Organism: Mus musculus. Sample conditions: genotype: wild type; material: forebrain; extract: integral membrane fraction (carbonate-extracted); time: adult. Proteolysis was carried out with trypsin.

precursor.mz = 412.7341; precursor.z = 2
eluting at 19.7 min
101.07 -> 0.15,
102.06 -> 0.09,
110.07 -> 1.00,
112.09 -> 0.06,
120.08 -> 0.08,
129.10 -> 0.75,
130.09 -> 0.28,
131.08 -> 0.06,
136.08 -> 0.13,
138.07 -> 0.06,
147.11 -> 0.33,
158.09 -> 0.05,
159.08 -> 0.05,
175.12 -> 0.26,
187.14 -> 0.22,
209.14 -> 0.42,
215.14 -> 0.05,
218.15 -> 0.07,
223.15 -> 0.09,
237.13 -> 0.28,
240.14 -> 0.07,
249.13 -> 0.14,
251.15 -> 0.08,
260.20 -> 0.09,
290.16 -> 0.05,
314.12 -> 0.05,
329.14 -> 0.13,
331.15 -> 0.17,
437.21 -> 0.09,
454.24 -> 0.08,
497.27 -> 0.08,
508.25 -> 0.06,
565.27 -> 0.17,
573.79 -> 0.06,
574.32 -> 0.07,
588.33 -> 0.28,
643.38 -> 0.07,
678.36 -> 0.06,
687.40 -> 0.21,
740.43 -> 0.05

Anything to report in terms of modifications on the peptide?
No, nothing to report.

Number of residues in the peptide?
Length: 7 residues.

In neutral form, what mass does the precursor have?
Using (m/z − 1.00728) × 2, the mass is 823.454 Da.

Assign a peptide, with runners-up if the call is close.
1) HVAEQLK (98%)

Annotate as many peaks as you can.
101.07 = Q immonium | 102.06 = E immonium | 110.07 = H immonium | 129.10 = y1-H2O | 130.09 = y1-NH3 | 147.11 = y1 | 209.14 = a2 | 237.13 = b2 | 260.20 = y2 | 290.16 = b3-H2O | 329.14 = internal-AEQ | 437.21 = b4 | 565.27 = b5 | 588.33 = y5 | 678.36 = b6 | 687.40 = y6

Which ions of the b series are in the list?
b2, b4, b5 and b6.